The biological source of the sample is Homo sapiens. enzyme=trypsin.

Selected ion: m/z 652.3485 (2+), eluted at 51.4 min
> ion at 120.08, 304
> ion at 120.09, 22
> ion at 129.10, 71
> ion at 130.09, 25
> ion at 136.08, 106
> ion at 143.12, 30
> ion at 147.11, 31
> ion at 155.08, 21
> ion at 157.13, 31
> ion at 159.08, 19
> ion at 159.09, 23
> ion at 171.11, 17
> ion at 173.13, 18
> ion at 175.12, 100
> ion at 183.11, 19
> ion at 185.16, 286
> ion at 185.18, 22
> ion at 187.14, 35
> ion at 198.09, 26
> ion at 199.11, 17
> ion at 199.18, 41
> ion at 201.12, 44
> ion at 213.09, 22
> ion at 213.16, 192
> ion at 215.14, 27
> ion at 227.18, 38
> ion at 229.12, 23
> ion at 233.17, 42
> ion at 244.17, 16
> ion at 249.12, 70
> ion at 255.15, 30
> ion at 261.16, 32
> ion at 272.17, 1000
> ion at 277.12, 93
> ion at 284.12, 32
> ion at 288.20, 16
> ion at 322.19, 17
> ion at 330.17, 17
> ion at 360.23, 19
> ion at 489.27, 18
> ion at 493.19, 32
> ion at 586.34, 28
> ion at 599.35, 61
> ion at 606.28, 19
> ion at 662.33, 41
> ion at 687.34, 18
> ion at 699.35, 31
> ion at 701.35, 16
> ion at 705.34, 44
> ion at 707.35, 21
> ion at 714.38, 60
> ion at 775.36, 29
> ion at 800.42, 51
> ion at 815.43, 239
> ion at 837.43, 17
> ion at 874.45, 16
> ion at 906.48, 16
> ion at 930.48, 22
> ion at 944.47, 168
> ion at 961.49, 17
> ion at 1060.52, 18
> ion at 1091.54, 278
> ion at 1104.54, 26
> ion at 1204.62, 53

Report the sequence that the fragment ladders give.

The precursor m/z of 652.3485 at charge 2+ translates to a neutral mass of 1302.682 Da.

y ladder, read from the C-terminal end, beginning with water plus a proton (19.018):
y1 175.12: +156.10 = R
y2 272.17: +97.05 = P
y? 599.35: +327.18 = a gap of unknown composition
y? 714.38: +115.03 = D
y? 815.43: +101.05 = T
y? 944.47: +129.04 = E
y? 1091.54: +147.07 = F
y? 1204.62: +113.08 = L/I
Final y -> MH+: 99.07 = V

b series from the N-terminal end, starting value H+ (1.007):
b2 213.16: +212.15 = a gap, perhaps L/I + V
b3 360.23: +147.07 = F
b4 489.27: +129.04 = E
b6 705.34: +216.07 = a gap, perhaps D + T, or E + S

These singly charged ions give only part of the sequence: VLFETD[327.18]PR. L stands for leucine or isoleucine, which have the same mass.

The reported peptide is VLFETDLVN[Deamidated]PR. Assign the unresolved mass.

LVN[Deamidated] weighs 327.179, for the gap of 327.18.
The peptide's calculated mass is 1302.682 Da.

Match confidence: high
Fragment annotation: y1 at 175.12 | y2 at 272.17 | y5 at 599.35 | y6 at 714.38 | y7 at 815.43 | y8 at 944.47 | y9 at 1091.54 | y10 at 1204.62 | b2 at 213.16 | b3 at 360.23 | b4 at 489.27 | b6 at 705.34 | y2-NH3 at 255.15 | b6-H2O at 687.34 | b7-H2O at 800.42 | a2 at 185.16 | int. DL-CO at 201.12 | int. N[Deamidated]P at 213.09 | int. DL at 229.12 | int. LF-CO at 233.17 | int. FE-CO at 249.12 | int. LF at 261.16 | int. FE at 277.12 | int. TDL at 330.17 | int. FETD at 493.19 | imm F at 120.08